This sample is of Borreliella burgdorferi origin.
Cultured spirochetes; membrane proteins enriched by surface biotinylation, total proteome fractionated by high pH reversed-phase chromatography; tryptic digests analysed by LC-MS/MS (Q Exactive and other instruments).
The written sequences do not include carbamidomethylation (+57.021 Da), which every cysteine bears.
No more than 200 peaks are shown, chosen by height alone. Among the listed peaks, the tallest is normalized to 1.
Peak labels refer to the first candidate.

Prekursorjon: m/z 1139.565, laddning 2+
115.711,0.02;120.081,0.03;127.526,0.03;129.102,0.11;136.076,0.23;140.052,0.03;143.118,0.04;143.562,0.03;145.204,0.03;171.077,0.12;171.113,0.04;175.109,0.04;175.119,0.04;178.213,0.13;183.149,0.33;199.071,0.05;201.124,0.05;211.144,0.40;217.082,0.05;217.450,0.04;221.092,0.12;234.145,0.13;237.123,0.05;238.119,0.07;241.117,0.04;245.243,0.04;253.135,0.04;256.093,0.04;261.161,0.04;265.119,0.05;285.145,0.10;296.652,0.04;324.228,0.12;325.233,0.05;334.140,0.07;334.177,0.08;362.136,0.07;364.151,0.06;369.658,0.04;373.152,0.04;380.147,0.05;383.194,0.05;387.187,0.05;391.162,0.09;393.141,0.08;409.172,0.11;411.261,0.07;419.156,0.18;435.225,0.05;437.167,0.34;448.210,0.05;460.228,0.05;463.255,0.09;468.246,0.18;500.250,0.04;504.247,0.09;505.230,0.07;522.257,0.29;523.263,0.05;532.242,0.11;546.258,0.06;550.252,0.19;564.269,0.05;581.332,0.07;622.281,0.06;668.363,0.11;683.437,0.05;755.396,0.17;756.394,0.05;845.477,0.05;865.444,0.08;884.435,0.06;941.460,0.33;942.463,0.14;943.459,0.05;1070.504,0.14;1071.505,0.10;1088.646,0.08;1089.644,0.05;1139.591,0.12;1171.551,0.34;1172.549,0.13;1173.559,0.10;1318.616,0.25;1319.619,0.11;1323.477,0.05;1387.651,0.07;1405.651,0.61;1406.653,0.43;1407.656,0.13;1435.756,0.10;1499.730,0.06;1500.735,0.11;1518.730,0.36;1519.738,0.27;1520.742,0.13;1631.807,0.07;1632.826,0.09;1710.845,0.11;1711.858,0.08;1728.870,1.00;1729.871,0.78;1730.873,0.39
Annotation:
ion	m/z
immonium F	120.08
y1-H2O	129.10
immonium Y	136.08
internal-GL-CO	143.12
internal-GL	171.11
internal-LP-CO	183.15
b2-H2O	199.07
internal-IS	201.12
internal-LP	211.14
b2	217.08
internal-YG	221.09
y2	234.15
internal-TY-CO	237.12
internal-TY	265.12
internal-LPI	324.23
internal-LPI isotope	325.23
internal-YGL	334.18
b3-H2O	362.14
b3	380.15
a4	409.17
internal-PIIS	411.26
b4-H2O	419.16
internal-TYGL	435.23
b4	437.17
y4	468.25
a5	522.26
a5 isotope	523.26
b5-H2O	532.24
b5	550.25
y5	581.33
y6	668.36
y7	755.40
y7 isotope	756.39
y8	884.44
y9	941.46
y9 isotope	942.46
y9 2nd isotope	943.46
y10	1070.50
y10 isotope	1071.51
y11	1171.55
y11 isotope	1172.55
y11 2nd isotope	1173.56
y12	1318.62
y12 isotope	1319.62
y13-H2O	1387.65
y13	1405.65
y13 isotope	1406.65
y13 2nd isotope	1407.66
y14-H2O	1500.74
y14	1518.73
y14 isotope	1519.74
y14 2nd isotope	1520.74
y15	1631.81
y15 isotope	1632.83
y16	1728.87
y16 isotope	1729.87
y16 2nd isotope	1730.87
Peptide call: N(deam)TYGLPIISFTEGESSLSFSK
Confidence: 99%
Modifications: deamidation on N1
Theoretical neutral mass: 2277.1053 Da
Bond coverage: 17 of 20
Residues whose order the peaks leave open: N1-T2, S18-F19, S20-K21